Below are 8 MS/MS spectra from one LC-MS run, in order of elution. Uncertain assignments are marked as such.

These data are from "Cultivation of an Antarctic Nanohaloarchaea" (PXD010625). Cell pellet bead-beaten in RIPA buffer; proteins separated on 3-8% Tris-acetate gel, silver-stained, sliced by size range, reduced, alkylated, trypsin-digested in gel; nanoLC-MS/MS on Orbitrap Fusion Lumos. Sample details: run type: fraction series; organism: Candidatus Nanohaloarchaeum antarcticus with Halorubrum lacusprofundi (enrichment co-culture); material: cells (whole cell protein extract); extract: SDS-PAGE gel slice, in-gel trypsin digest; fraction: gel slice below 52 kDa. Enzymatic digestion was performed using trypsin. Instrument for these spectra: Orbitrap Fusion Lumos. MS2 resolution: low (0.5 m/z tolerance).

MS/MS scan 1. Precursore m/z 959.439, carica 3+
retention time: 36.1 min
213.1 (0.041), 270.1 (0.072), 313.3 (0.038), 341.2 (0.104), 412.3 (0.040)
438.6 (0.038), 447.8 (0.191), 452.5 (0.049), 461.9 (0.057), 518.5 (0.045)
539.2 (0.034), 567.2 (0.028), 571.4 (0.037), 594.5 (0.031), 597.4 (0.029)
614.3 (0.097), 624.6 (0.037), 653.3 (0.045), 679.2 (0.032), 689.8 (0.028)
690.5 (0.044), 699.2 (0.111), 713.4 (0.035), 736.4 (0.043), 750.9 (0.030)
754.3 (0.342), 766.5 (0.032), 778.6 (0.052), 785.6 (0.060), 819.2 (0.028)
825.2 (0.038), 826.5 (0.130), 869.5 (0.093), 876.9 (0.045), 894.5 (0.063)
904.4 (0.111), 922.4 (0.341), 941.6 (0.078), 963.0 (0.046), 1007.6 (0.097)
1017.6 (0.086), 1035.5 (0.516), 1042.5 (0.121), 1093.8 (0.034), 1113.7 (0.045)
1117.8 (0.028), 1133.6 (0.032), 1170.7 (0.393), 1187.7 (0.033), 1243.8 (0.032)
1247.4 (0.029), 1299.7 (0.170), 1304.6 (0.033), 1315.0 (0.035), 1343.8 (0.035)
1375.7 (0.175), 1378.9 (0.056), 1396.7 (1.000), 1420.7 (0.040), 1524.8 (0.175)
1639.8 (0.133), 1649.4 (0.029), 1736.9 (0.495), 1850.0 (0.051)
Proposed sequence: HGVDEDM(cam)SVIPDGAPEGATDLVREFY
Match confidence: 0.60
Not ruled out: none close
Fragment matches: 597.4 [y4-NH3+] | 614.3 [y4+] | 653.3 [b6+] | 699.2 [y12++] | 713.4 [y5+] | 754.3 [y14-H2O++ or y14-NH3++] | 826.5 [y6+] | 941.6 [y7+] | 1042.5 [y8+] | 1113.7 [y9+] | 1170.7 [y10+] | 1299.7 [y11+] | 1396.7 [y12+] | 1524.8 [y14+] | 1639.8 [y15+] | 1736.9 [y16+] | 1850.0 [y17+]

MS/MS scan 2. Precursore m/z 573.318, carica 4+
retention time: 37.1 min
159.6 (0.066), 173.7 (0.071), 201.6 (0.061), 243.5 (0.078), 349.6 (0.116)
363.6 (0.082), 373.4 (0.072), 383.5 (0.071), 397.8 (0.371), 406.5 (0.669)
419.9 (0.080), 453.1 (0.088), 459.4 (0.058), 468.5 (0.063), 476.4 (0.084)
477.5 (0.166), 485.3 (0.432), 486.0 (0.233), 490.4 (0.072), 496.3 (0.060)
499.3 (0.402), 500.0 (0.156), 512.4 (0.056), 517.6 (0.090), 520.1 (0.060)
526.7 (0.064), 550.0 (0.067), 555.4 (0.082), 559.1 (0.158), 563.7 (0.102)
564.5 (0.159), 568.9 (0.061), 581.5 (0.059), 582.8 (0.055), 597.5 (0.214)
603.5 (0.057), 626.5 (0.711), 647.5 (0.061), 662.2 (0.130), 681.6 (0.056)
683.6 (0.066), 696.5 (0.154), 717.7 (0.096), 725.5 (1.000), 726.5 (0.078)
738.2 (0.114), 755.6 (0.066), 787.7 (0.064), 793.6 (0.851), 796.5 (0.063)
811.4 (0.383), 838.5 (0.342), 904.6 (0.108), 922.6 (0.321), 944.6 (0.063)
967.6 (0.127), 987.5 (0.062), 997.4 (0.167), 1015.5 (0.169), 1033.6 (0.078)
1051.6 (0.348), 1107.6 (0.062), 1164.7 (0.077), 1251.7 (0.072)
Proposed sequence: SGRPLDVLEASLEEPVTVHLK selected as M+1
Match confidence: 0.99
Not ruled out: none close
Bond coverage: 12 of 20
Fragment matches: 363.6 [b7++] | 419.9 [b8++] | 496.3 [y4+] | 520.1 [b10++] | 563.7 [b11++] | 582.8 [y10++] | 597.5 [y5+] | 626.5 [y11++ or b6+] | 662.2 [y12++] | 696.5 [y6+] | 725.5 [b7+] | 793.6 [y7+] | 838.5 [b8+] | 904.6 [y8-H2O+] | 922.6 [y8+] | 967.6 [b9+] | 1015.5 [b19++] | 1033.6 [y9-H2O+] | 1051.6 [y9+] | 1107.6 [b11-H2O+] | 1164.7 [y10+] | 1251.7 [y11+]

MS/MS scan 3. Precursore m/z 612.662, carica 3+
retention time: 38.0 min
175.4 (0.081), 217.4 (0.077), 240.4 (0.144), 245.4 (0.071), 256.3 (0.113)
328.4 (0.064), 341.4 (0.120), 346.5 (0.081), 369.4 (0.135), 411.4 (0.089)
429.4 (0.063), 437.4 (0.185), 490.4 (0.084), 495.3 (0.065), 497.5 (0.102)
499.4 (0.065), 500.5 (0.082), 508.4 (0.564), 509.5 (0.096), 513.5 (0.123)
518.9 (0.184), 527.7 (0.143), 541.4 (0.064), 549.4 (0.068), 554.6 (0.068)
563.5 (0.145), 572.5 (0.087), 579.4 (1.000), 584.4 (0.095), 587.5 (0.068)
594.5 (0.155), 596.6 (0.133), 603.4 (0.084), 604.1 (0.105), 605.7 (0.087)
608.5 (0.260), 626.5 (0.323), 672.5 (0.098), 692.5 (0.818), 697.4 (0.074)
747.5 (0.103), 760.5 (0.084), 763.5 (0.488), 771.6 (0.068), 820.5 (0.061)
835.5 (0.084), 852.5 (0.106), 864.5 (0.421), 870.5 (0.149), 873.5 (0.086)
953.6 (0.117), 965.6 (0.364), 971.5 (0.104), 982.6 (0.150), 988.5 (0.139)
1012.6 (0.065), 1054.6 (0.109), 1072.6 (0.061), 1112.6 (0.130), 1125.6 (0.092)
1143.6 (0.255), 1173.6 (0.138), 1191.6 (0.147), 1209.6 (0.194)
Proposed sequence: EKPSAIPFTTALAAFDR selected as M+1
Match confidence: 0.99
Not ruled out: none close
Bond coverage: 12 of 16
Fragment matches: 175.4 [y1+] | 437.4 [y3+] | 490.4 [y4-H2O+] | 495.3 [b5-H2O+] | 508.4 [y4+] | 509.5 [y4+ isotope] | 513.5 [b5+] | 563.5 [b11-H2O++ or y16-H2O+++] | 572.5 [b11++] | 579.4 [y5+] | 605.7 [y11++] | 608.5 [b6-H2O+] | 626.5 [b6+] | 692.5 [y6+] | 697.4 [y13++] | 763.5 [y7+] | 852.5 [b8-H2O+] | 864.5 [y8+] | 870.5 [b8+] | 953.6 [b9-H2O+] | 965.6 [y9+] | 971.5 [b9+] | 1054.6 [b10-H2O+] | 1072.6 [b10+] | 1112.6 [y10+] | 1125.6 [b11-H2O+] | 1143.6 [b11+] | 1209.6 [y11+]

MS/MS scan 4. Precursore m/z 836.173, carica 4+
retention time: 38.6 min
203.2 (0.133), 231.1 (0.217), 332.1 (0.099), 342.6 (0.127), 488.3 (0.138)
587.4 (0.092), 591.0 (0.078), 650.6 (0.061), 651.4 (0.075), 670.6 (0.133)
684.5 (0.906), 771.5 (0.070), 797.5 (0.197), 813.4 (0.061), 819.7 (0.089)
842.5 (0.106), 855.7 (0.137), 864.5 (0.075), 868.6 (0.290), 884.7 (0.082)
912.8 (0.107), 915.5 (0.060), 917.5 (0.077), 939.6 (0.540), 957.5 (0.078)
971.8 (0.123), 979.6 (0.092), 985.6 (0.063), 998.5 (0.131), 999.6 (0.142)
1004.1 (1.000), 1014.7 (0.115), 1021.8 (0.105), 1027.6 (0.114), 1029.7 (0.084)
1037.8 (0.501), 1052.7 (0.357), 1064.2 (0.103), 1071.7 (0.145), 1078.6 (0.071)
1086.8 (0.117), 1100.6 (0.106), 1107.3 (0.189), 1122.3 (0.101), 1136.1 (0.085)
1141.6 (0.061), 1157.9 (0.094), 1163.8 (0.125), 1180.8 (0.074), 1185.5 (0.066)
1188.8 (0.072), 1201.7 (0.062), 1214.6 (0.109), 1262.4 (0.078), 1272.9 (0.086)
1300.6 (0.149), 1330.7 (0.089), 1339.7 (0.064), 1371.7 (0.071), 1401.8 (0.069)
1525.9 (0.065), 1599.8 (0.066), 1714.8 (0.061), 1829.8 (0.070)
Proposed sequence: TETPYARPEGIDWDALDDDKLAAIPVLAER selected as M+1
Match confidence: 0.99
Not ruled out: none close
Bond coverage: 14 of 29
Fragment matches: 203.2 [a2+] | 231.1 [b2+] | 332.1 [b3+] | 488.3 [y4+] | 587.4 [y5+] | 591.0 [y11++] | 684.5 [y6+] | 797.5 [y7+] | 855.7 [y16++] | 868.6 [y8+] | 912.8 [y17++ or b25-H2O+++] | 939.6 [y9+] | 971.8 [y26+++] | 1004.1 [y27+++] | 1014.7 [b18-H2O++] | 1027.6 [b9-H2O+] | 1037.8 [y28+++] | 1052.7 [y10+] | 1136.1 [b20-H2O++] | 1163.8 [y11-NH3+] | 1180.8 [y11+] | 1201.7 [b21++] | 1272.9 [b23++] | 1330.7 [b12+ or y24-H2O++] | 1339.7 [y24++] | 1525.9 [y14+]

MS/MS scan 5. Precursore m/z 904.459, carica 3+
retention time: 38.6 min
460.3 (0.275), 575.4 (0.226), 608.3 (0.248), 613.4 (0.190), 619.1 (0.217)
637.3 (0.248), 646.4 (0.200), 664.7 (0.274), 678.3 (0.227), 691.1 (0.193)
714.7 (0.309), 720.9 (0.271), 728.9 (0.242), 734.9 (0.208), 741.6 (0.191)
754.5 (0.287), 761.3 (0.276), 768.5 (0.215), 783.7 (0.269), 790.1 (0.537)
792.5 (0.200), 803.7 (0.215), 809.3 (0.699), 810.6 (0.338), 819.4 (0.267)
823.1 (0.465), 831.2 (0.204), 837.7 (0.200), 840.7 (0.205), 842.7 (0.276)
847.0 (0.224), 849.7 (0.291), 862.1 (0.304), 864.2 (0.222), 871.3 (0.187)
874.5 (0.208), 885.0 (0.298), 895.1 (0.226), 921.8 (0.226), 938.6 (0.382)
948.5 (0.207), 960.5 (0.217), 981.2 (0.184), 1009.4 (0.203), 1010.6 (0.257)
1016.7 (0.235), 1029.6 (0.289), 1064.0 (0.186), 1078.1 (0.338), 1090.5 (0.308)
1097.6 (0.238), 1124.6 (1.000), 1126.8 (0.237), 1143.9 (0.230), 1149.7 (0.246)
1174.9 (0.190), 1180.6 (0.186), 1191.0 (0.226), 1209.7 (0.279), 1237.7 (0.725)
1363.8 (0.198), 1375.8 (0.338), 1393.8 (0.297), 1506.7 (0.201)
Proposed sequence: YSEIINKLDQLGVIDAEYADVEGR selected as M+1
Match confidence: 0.90
Not ruled out: none close
Bond coverage: 11 of 23
Fragment matches: 460.3 [y4+] | 575.4 [y5+] | 646.4 [y6+] | 664.7 [y18+++] | 792.5 [y7-NH3+] | 809.3 [y7+] | 842.7 [b15-H2O++] | 938.6 [y8+] | 1009.4 [y9+] | 1124.6 [y10+] | 1237.7 [y11+] | 1393.8 [y13+] | 1506.7 [y14+]

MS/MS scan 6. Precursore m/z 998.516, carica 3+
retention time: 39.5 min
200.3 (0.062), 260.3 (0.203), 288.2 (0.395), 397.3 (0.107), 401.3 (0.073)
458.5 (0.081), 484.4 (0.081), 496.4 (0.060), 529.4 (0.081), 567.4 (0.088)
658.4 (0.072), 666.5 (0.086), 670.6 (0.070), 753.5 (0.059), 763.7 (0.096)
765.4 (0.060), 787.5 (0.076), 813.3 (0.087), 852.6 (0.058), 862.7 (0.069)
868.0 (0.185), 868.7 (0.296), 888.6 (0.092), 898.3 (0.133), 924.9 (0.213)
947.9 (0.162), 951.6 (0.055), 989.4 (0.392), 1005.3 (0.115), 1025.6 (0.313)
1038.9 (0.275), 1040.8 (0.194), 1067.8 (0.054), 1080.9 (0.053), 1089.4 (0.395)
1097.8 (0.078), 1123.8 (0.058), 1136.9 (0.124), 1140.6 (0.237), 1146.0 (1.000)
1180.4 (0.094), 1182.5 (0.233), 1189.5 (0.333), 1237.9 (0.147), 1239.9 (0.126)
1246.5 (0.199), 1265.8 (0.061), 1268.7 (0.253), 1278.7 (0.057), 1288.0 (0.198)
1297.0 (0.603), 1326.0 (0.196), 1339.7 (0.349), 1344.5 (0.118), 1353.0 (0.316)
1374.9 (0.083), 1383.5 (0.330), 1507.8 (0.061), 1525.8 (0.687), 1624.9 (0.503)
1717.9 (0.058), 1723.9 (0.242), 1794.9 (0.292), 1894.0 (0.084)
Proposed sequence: TWITNSPIADVAVVWAKDHTEEGTPVR selected as M+1
Match confidence: 0.95
Not ruled out: none close
Bond coverage: 20 of 26
Fragment matches: 260.3 [a2+] | 288.2 [b2+] | 401.3 [b3+] | 484.4 [b4-H2O+] | 529.4 [y5+] | 658.4 [y6+] | 763.7 [y13++] | 787.5 [y7+] | 813.3 [y14++] | 862.7 [y15++] | 888.6 [y8+] | 898.3 [y16++] | 947.9 [y17++] | 1005.3 [y18++] | 1025.6 [y9+] | 1040.8 [y19++] | 1136.9 [y21-H2O++] | 1140.6 [y10+] | 1146.0 [y21++] | 1189.5 [y22++] | 1246.5 [y23++] | 1268.7 [y11+] | 1288.0 [y24-H2O++] | 1297.0 [y24++] | 1339.7 [y12+] | 1344.5 [y25-H2O++] | 1353.0 [y25++] | 1507.8 [y13-H2O+] | 1525.8 [y13+] | 1624.9 [y14+] | 1723.9 [y15+] | 1794.9 [y16+] | 1894.0 [y17+]

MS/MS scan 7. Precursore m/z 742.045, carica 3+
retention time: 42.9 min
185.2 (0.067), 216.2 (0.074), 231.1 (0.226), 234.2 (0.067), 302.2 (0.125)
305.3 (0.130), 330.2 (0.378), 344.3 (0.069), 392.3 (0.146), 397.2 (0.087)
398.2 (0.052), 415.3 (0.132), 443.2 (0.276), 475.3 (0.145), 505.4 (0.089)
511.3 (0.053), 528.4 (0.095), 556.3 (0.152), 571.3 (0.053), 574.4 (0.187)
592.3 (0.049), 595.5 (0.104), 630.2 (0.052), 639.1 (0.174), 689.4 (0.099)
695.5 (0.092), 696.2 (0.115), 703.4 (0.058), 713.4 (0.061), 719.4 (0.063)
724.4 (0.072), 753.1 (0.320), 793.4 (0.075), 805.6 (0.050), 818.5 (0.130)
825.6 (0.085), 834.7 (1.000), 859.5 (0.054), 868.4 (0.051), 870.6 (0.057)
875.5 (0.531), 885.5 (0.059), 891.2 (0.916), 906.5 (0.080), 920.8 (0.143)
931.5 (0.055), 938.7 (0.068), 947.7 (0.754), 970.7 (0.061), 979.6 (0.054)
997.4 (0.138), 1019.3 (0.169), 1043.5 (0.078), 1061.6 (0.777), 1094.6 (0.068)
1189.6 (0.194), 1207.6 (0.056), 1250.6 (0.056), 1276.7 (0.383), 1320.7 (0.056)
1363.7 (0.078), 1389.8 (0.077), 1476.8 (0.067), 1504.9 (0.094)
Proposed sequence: N(deam)DVLLYDISKWGEDVGIASK selected as M+1
Match confidence: 0.90
Not ruled out: none close
Bond coverage: 16 of 19
Fragment matches: 216.2 [y2-H2O+] | 231.1 [b2+] | 234.2 [y2+] | 302.2 [a3+] | 305.3 [y3+] | 330.2 [b3+] | 397.2 [y11+++] | 415.3 [a4+] | 443.2 [b4+] | 475.3 [y5+] | 528.4 [a5+] | 556.3 [b5+] | 574.4 [y6+] | 595.5 [y11++] | 639.1 [y12++] | 689.4 [y7+] | 695.5 [y13++] | 719.4 [b6+] | 753.1 [y14++] | 818.5 [y8+] | 825.6 [b14++ or y15-H2O++] | 834.7 [y15++] | 875.5 [y9+] | 891.2 [y16++] | 938.7 [y17-H2O++] | 947.7 [y17++] | 997.4 [y18++] | 1043.5 [y10-H2O+] | 1061.6 [y10+] | 1189.6 [y11+] | 1276.7 [y12+] | 1389.8 [y13+] | 1504.9 [y14+]

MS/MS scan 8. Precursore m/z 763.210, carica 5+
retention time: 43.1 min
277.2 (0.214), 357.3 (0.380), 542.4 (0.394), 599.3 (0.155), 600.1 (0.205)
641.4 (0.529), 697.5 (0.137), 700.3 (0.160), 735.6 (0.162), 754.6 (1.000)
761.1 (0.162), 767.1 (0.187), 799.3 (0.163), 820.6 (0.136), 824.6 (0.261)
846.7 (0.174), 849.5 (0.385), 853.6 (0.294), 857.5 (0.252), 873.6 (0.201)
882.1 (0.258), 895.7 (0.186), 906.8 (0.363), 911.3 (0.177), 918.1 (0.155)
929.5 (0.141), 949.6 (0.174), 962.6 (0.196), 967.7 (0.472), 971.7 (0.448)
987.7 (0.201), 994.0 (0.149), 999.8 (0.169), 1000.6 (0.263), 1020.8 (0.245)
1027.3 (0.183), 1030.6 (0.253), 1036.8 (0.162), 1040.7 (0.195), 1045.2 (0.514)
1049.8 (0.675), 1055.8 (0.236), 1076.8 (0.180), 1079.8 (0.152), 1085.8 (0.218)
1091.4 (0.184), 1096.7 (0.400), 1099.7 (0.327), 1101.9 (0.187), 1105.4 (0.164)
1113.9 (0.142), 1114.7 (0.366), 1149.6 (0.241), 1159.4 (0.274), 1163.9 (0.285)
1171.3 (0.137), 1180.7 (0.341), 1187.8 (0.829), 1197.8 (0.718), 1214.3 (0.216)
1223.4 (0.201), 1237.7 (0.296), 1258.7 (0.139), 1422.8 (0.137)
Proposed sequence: AAFEVTVNHLLNAAIHGEVDD(me)LDGVTENVIVGKPIK
Match confidence: 0.10
Not ruled out: AAFEVTVNHLLNAAIHGEVDDLD(me)GVTENVIVGKPIK (prob. 0.10); AAFEVTVNHLLNAAIHGEVD(me)DLDGVTENVIVGKPIK (prob. 0.10)
The fragments leave the site open.
Fragment matches, taking the likeliest candidate: 357.3 [y3+] | 542.4 [y5+] | 641.4 [y6+] | 754.6 [y7+] | 853.6 [y8+] | 967.7 [y9+] | 994.0 [b19++] | 1096.7 [y10+] | 1180.7 [y11-NH3+ or y22++] | 1197.8 [y11+] | 1258.7 [b24++]